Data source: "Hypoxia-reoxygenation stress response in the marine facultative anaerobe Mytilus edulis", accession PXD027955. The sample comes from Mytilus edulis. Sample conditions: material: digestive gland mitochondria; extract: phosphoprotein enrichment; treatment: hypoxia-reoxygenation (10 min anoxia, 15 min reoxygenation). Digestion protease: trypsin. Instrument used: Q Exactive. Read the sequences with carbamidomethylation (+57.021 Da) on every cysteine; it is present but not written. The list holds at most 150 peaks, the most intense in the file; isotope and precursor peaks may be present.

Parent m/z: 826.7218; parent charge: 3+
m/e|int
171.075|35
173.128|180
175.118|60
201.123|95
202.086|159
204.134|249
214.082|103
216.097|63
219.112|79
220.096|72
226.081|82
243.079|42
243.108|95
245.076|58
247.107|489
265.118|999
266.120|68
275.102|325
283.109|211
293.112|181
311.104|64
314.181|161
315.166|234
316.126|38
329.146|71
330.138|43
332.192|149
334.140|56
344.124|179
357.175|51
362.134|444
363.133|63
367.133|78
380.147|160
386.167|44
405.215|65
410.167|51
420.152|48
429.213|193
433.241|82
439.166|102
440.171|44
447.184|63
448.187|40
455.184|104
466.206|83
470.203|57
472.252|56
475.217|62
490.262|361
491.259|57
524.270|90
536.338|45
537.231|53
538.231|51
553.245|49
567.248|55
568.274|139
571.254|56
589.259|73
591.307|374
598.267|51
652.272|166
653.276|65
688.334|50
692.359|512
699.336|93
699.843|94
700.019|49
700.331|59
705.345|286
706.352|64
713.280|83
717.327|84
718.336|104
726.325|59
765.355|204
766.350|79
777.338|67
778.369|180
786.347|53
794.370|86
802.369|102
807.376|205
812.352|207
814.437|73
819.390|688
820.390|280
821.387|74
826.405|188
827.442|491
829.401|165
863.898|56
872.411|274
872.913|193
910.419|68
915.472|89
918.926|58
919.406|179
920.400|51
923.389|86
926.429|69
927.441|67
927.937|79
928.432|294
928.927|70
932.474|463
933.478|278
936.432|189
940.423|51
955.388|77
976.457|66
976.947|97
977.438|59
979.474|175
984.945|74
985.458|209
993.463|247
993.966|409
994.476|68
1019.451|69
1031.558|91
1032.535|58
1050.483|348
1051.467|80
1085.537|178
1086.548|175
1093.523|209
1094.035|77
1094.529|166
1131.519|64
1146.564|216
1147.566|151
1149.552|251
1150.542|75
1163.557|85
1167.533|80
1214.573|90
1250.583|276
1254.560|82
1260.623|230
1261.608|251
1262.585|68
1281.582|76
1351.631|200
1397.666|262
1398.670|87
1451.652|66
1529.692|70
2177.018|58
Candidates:
1) EYSLNQSSTAHNDVINNTGTQGK - confident
Calculated monoisotopic mass: 2477.1419 Da; Share of listed intensity explained: 47%; Protein's organism: Mytilus edulis; Observed mass: 2477.144 Da
Peak identities:
* 173.128 = int. SL-CO
* 201.123 = int. SL
* 204.134 = y2
* 216.097 = int. QS
* 243.108 = int. NQ
* 265.118 = a2
* 266.120 = a2 M+1
* 275.102 = b2-H2O
* 293.112 = b2
* 314.181 = y3-H2O
* 315.166 = y3-NH3
* 329.146 = int. NDV
* 330.138 = int. NQS
* 332.192 = y3
* 362.134 = b3-H2O
* 367.133 = int. HND
* 380.147 = b3
* 433.241 = y4
* 466.206 = int. HNDV
* 472.252 = y5-H2O
* 475.217 = b4-H2O
* 490.262 = y5
* 589.259 = b5-H2O
* 591.307 = y6
* 688.334 = y7-NH3
* 699.336 = y13(2+)
* 699.843 = y13(2+) M+1
* 705.345 = y7
* 706.352 = y7 M+1
* 717.327 = b6-H2O
* 802.369 = y8-NH3
* 819.390 = y8
* 820.390 = y8 M+1
* 821.387 = y8 M+2
* 863.898 = y17-NH3(2+)
* 872.411 = y17(2+)
* 872.913 = y17(2+) M+1
* 932.474 = y9
* 933.478 = y9 M+1
* 936.432 = y18(2+)
* 984.945 = y19-NH3(2+)
* 993.463 = y19(2+)
* 993.966 = y19(2+) M+1
* 1031.558 = y10
* 1093.523 = y21(2+)
* 1146.564 = y11
* 1147.566 = y11 M+1
* 1260.623 = y12
* 1397.666 = y13
* 1398.670 = y13 M+1